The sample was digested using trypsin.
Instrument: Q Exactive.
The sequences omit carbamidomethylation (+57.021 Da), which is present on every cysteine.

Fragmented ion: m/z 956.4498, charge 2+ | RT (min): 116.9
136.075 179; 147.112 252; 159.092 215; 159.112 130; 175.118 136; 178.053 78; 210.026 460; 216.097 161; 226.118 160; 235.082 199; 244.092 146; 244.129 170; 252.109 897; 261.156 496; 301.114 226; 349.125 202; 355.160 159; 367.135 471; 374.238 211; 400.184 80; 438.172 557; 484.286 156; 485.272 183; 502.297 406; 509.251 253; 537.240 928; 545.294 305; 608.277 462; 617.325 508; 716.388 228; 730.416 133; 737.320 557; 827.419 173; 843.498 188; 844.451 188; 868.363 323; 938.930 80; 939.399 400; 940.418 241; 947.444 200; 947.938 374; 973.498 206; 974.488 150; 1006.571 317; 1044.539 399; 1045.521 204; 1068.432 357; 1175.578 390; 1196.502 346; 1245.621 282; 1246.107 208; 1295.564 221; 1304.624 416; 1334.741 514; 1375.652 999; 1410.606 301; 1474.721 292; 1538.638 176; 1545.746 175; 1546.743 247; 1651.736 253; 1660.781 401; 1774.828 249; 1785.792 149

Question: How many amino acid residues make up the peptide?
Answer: The peptide is 17 residues long.

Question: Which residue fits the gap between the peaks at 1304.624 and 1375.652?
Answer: The observed gap, 71.028, agrees with the residue mass of alanine (A), 71.037.

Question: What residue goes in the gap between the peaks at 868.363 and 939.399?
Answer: The residue matching the gap of 71.036 is alanine (A), residue mass 71.037.

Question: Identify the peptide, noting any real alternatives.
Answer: HNDAVAEMAEQVDQLNK
Conf.: 99%

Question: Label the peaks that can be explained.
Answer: y1 at 147.112, int DQ-CO at 216.097, b2-NH3 at 235.082, int DQ at 244.092, y2-NH3 at 244.129, b2 at 252.109, y2 at 261.156, int NDA at 301.114, b3-H2O at 349.125, b3 at 367.135, y3 at 374.238, int NDAV at 400.184, b4 at 438.172, y4-H2O at 484.286, y4-NH3 at 485.272, y4 at 502.297, b5 at 537.240, b6 at 608.277, y5 at 617.325, y6 at 716.388, b7 at 737.320, y7-NH3 at 827.419, y7 at 844.451, b8 at 868.363, b9 at 939.399, parent-H2O++ at 947.444, parent-NH3++ at 947.938, y8 at 973.498, y9 at 1044.539, b10 at 1068.432, y10 at 1175.578, b11 at 1196.502, b12 at 1295.564, y11 at 1304.624, y12 at 1375.652, b13 at 1410.606, y13 at 1474.721, b14 at 1538.638, y14 at 1545.746, y14 13C at 1546.743, b15 at 1651.736, y15 at 1660.781, y16 at 1774.828

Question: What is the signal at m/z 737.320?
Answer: The signal at m/z 737.320 is annotated b7: the first 7 residues (HNDAVAE), charge 1+.

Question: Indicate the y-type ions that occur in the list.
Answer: y1, y2, y3, y4, y5, y6, y7, y8, y9, y10, y11, y12, y13, y14, y15 and y16.

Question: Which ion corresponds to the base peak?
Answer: It is y12 at m/z 1375.652: the last 12 residues (AEMAEQVDQLNK), charge 1+.

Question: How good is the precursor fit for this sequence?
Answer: The theoretical value, m/z 956.4469, yields a relative error of +3.0 ppm.